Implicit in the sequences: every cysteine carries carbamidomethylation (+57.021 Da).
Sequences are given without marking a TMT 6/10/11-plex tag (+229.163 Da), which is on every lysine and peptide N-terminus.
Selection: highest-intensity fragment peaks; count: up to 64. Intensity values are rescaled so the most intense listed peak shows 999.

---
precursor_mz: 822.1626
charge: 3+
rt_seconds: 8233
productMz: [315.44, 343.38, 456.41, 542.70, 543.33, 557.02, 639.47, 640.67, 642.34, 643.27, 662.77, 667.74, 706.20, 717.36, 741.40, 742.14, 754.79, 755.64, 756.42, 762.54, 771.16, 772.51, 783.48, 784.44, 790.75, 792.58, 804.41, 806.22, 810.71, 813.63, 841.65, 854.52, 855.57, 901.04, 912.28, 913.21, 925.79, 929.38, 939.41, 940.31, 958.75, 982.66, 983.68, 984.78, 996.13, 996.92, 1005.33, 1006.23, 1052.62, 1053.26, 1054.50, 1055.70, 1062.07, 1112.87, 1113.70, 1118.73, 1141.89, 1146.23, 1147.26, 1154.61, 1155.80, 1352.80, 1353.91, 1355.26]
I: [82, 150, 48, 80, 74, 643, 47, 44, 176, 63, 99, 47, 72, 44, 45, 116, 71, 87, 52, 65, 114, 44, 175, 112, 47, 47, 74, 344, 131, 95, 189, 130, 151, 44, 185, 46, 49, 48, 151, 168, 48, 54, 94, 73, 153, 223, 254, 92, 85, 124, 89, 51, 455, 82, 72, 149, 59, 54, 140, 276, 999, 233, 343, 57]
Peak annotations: 783.48 is y6, 854.52 is y7, 983.68 is y8, 1352.80 is y12, 855.57 is y13(2+), 912.28 is y14(2+), 1005.33 is y16(2+), 1062.07 is y17(2+), 343.38 is b1, 456.41 is b2, 642.34 is b4, 755.64 is b5, 1112.87 is b6, 557.02 is b6(2+), 662.77 is b8(2+), 706.20 is b9(2+), 741.40 is b10(2+), 806.22 is b11(2+), 841.65 is b12(2+), 939.41 is b14(2+), 996.13 is b15(2+) or y16-H2O(2+), 1052.62 is b16(2+) or y17-H2O(2+), 643.27 is b4 isotope, 784.44 is y6 isotope, 984.78 is y8 isotope, 1113.70 is b6 isotope
Call: LLGELKPNSAEAPVLLWR (0.99)
Elemental formula: C109[13C]8H192N26[15N]2O29; Calculated mass: 2463.4619 Da; Precursor error: +1.6 ppm; Bonds covered: 11 of 17; Species: Paratrimastix pyriformis; Observed mass: 2463.466 Da

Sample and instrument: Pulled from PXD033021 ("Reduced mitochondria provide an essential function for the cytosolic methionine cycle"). Sample from Paratrimastix pyriformis. Conditions of this sample: material: cells; tmt channels: differential centrifugation subcellular fractions (LOPIT). Proteins were cut into peptides with trypsin. How were the spectra acquired? On Orbitrap Fusion, using CID. The fragment scans are low resolution (about ±0.5 m/z).